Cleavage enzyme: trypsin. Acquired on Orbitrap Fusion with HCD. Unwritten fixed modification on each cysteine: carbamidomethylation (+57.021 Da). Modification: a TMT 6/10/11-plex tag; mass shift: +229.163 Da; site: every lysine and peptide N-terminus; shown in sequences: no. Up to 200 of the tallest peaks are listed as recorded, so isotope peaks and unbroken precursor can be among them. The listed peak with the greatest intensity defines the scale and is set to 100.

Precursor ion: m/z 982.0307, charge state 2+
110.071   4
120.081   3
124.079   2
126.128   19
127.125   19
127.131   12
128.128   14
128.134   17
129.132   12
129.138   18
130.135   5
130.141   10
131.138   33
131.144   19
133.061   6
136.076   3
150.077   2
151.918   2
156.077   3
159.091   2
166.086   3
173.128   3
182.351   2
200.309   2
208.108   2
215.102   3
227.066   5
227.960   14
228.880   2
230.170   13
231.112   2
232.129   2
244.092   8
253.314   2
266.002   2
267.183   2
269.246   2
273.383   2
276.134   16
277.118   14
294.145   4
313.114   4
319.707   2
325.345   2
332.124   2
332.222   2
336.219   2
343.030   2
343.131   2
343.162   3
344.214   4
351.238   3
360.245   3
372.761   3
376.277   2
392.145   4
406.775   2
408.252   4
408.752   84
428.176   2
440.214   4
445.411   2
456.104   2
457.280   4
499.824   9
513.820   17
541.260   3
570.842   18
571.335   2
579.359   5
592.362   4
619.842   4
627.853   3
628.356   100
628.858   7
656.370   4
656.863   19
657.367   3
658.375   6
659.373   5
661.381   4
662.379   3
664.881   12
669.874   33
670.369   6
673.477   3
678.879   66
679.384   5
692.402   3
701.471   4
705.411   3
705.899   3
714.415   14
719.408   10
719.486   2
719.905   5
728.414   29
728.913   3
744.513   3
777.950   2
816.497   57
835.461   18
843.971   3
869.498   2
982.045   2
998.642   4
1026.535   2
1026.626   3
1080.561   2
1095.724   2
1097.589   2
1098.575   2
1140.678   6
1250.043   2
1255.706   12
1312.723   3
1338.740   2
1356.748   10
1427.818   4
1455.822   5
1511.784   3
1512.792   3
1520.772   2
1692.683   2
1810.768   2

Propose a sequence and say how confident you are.
NKDPLNDTVVDQF (99%)

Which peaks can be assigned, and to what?
166.086 (y1) | 294.145 (y2) | 344.214 (b1) | 701.471 (b2) | 816.497 (b3) | 1026.626 (b5) | 1140.678 (b6) | 570.842 (b6^2) | 1255.706 (b7) | 628.356 (b7^2) | 1356.748 (b8) | 678.879 (b8^2) | 1455.822 (b9) | 728.414 (b9^2) | 777.950 (b10^2) | 835.461 (b11^2) | 276.134 (y2-H2O) | 277.118 (y2-NH3) | 392.145 (y3-NH3) | 619.842 (b7-NH3^2) | 1338.740 (b8-H2O) | 669.874 (b8-H2O^2) | 719.408 (b9-H2O^2) | 673.477 (a2) | 998.642 (a5) | 1427.818 (a9) | 215.102 (int(VD)) | 244.092 (int(DQ)) | 343.162 (int(LND)) | 440.214 (int(DPLN)) | 541.260 (int(PLNDT)) | 120.081 (immonium F) | 230.170 (whole tag) | 126.128 (reporter) | 127.125 (reporter) | 127.131 (reporter) | 128.128 (reporter) | 128.134 (reporter) | 129.132 (reporter) | 129.138 (reporter) | 130.135 (reporter) | 130.141 (reporter) | 131.138 (reporter) | 131.144 (reporter) | 628.858 (b7^2+i) | 679.384 (b8^2+i) | 719.905 (b9-H2O^2+i) | 728.913 (b9^2+i)